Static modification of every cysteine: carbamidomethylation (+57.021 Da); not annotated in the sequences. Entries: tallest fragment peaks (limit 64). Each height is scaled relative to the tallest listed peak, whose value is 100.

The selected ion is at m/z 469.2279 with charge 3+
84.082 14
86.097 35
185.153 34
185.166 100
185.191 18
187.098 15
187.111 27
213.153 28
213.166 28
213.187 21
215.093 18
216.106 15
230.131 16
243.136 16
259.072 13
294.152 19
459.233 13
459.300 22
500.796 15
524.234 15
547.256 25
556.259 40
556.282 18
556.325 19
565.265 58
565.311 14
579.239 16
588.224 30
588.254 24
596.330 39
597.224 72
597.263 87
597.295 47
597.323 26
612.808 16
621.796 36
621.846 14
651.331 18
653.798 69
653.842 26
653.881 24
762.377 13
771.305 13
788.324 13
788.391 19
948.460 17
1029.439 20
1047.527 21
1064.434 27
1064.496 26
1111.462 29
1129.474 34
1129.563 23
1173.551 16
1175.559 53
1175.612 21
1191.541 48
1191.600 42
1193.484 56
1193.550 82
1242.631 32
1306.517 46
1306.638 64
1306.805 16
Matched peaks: y_2 = 294.152; y_5 = 651.331; y_6 = 788.391; y_7^2 = 459.233; y_8 = 1064.434; y_9 = 1193.484; y_9^2 = 597.263; y_10 = 1306.638; y_10^2 = 653.798; b_2 = 213.166; y_8-17^2 = 524.234; y_9-64^2 = 565.265; y_9-18^2 = 588.254; b_10-17^2 = 621.796; a_2 = 185.166; immonium K-17 = 84.082; immonium L/I = 86.097
Peptide call: VLEM(+15.99)EHTQQM(+15.99)K (very high)
Elemental formula: C57H96N16O21S2
Monoisotopic mass: 1404.6377 Da
Backbone bonds with an ion: 7 of 10
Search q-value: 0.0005
Order taken from the database: T7-Q9, M10-K11

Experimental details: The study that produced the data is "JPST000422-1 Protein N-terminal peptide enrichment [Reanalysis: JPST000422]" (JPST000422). Sample conditions: run type: fraction series; organism: Homo sapiens; strain: HEK293T; material: cells; extract: TrypN digest, SCX salt gradient fractionation; fraction: SCX fraction 30. Cleavage enzyme: trypsin. Instrument used: Orbitrap Fusion Lumos.